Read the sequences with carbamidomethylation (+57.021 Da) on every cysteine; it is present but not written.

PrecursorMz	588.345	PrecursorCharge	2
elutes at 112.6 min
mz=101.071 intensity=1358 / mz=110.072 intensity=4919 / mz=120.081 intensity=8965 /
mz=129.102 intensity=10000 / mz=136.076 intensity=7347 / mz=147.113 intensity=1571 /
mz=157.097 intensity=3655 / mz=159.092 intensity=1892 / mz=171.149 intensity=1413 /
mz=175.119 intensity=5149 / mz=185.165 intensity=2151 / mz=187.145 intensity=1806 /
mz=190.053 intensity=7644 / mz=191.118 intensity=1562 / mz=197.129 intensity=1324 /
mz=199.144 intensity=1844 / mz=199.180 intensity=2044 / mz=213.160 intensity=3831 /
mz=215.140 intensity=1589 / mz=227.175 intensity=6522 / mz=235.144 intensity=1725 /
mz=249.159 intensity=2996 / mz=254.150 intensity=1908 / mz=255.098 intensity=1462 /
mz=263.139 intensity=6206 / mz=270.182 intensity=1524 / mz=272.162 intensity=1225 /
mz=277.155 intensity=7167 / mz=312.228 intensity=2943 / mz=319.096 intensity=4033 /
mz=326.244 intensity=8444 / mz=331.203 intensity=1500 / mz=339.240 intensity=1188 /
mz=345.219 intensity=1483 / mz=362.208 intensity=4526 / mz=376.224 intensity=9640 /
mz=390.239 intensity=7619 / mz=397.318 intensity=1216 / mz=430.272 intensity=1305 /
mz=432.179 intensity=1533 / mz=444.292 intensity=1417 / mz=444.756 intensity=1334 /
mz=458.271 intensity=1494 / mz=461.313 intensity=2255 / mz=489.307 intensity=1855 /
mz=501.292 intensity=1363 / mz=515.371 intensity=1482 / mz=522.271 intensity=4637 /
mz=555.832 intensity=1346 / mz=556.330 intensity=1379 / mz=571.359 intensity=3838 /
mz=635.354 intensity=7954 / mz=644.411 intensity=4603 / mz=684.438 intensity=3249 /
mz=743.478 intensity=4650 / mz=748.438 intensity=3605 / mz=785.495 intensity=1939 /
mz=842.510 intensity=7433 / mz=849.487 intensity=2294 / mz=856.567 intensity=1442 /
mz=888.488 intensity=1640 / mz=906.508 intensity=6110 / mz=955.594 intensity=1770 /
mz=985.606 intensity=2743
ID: GVLGTILTM(+15.99)VR (0.99)
Mods: oxidation on M9
Formula: C51H94N14O15S
Calculated monoisotopic mass: 1174.6744 Da
Cleavages seen: 7 of 10
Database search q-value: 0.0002
Neutral mass: 1174.675 Da
Residues whose order the peaks leave open: G1-V2, T8-V10
Peak annotations: 175.12 [y1], 522.27 [y4], 635.35 [y5], 748.44 [y6], 849.49 [y7], 906.51 [y8], 157.10 [b2], 270.18 [b3], 458.27 [y4-CH4SO], 571.36 [y5-CH4SO], 684.44 [y6-CH4SO], 842.51 [y8-CH4SO], 444.76 [y8-H2O++], 955.59 [y9-CH4SO], 501.29 [y9-H2O++], 129.10 [a2], 254.15 [internal-LGT-H2O], 272.16 [internal-LGT]

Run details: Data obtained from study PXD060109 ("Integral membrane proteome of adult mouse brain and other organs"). The specimen is from Mus musculus. Protein cleavage by trypsin.